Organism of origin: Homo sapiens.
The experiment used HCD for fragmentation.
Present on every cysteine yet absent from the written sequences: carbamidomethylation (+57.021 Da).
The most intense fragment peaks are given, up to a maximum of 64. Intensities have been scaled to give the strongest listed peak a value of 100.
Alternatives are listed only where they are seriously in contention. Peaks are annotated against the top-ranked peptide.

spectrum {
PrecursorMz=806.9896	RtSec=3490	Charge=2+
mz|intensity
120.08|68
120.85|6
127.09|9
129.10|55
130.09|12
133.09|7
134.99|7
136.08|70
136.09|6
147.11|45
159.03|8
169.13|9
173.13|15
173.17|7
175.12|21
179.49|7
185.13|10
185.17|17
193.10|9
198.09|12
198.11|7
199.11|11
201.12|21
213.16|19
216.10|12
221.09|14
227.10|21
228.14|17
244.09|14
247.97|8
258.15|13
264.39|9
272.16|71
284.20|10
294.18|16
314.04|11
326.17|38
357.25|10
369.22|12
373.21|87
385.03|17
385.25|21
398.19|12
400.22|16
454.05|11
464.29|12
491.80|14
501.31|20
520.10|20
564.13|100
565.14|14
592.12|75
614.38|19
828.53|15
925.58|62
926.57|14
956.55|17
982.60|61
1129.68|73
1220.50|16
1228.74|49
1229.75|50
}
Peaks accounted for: 147.11 -> y(1), 373.21 -> y(3), 501.31 -> y(4), 614.38 -> y(5), 828.53 -> y(7), 925.58 -> y(8), 982.60 -> y(9), 491.80 -> y(9)++, 1129.68 -> y(10), 1228.74 -> y(11), 201.12 -> b(2), 272.16 -> b(3), 385.25 -> b(4), 129.10 -> y(1)-H2O, 130.09 -> y(1)-NH3, 258.15 -> y(2)-H2O, 173.13 -> a(2), 357.25 -> a(4), 185.13 -> internal IA, 185.17 -> internal IV-CO, 199.11 -> internal PT, 213.16 -> internal IV, 227.10 -> internal PE, 284.20 -> internal AIV, 369.22 -> internal GPTL, 120.08 -> imm. F, 1229.75 -> y(11) isotope
Plausible peptides:
1. SIAIVFGPTLLKPEK 99%
PTMs: none | Monoisotopic mass: 1611.9600 Da | Precursor error: +2.9 ppm | Bond coverage: 11 of 14 | From protein: Rho GTPase-activating protein 12 (ARHGAP12, Q8IWW6) | Organism: Homo sapiens